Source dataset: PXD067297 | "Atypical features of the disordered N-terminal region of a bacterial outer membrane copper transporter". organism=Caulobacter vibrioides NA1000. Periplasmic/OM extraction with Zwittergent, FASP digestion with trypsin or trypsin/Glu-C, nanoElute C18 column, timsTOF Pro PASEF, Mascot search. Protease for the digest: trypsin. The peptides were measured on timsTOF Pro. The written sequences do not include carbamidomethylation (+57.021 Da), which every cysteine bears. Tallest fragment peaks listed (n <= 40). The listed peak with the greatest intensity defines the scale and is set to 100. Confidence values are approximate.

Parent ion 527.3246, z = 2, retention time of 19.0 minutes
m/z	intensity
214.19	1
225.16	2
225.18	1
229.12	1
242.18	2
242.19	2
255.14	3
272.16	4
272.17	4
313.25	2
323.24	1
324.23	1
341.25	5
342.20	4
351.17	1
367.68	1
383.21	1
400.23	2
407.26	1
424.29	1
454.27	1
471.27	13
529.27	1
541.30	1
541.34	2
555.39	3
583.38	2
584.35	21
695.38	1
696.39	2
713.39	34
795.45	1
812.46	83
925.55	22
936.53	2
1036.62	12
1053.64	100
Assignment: KIVEIAQPR (prob. 99%)
Chemical formula: C47H84N14O13
Monoisotopic mass: 1052.6342 Da
Precursor mass error: +0.4 ppm
Species: Caulobacter vibrioides
Order not fixed by the main ion series: P8-R9
Annotation: a2 214.19, b2-NH3 225.16, int VE 229.12, b2 242.19, y2-NH3 255.14, y2 272.17, b3-NH3 324.23, b3 341.25, y3-NH3 383.21, y3 400.23, y8-H2O++ 454.27, y4 471.27, a5 555.39, b5 583.38, y5 584.35, y6-H2O 695.38, y6 713.39, y7 812.46, y8 925.55, precursor 1053.64